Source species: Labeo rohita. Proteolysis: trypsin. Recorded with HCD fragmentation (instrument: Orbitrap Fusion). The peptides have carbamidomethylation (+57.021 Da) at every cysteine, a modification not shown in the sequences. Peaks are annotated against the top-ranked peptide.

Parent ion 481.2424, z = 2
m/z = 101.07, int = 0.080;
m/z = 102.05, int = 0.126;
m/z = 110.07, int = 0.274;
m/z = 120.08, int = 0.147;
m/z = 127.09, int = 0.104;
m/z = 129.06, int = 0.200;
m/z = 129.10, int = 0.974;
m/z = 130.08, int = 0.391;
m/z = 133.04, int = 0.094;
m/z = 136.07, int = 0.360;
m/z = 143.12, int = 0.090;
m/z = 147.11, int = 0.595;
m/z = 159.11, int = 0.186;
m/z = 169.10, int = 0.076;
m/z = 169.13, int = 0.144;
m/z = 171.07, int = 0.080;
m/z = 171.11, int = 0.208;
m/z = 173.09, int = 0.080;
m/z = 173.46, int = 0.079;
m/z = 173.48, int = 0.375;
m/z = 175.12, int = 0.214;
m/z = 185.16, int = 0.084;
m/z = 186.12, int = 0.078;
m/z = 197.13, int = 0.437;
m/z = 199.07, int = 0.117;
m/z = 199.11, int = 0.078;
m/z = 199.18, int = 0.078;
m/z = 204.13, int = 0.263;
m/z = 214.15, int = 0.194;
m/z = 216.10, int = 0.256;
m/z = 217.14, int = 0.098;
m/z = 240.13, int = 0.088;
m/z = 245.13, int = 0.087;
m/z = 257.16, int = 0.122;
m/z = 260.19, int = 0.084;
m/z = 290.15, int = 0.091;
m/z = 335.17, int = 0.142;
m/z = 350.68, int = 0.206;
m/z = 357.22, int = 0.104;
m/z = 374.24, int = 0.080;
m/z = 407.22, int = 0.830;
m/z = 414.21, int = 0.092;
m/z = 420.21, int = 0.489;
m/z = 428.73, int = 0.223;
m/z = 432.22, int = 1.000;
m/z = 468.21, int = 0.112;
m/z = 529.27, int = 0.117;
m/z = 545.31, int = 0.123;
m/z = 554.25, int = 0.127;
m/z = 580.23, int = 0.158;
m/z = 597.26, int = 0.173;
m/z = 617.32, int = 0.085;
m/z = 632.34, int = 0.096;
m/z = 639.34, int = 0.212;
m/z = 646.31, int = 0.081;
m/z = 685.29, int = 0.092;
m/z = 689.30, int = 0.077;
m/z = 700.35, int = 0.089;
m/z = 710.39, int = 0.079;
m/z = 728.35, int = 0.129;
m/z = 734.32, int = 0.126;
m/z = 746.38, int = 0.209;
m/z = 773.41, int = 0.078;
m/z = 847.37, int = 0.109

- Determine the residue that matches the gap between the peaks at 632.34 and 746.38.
  Peak-to-peak difference 114.04; matches asparagine (N), residue mass 114.04.

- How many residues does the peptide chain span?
  The peptide is 9 residues long.

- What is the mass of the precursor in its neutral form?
  M = (m/z − 1.00728) × 2 = 960.470 Da.

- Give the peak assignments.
  147.11: y1
204.13: y2
335.17: y3
432.22: y4
545.31: y5
632.34: y6
746.38: y7
216.10: b2
129.10: y1-H2O
130.08: y1-NH3
186.12: y2-H2O
199.07: b2-NH3

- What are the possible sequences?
  TNNSIPMGK, almost certain, 99%

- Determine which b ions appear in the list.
  b2.

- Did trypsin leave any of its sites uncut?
  No.

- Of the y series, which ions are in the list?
  y1, y2, y3, y4, y5, y6 and y7.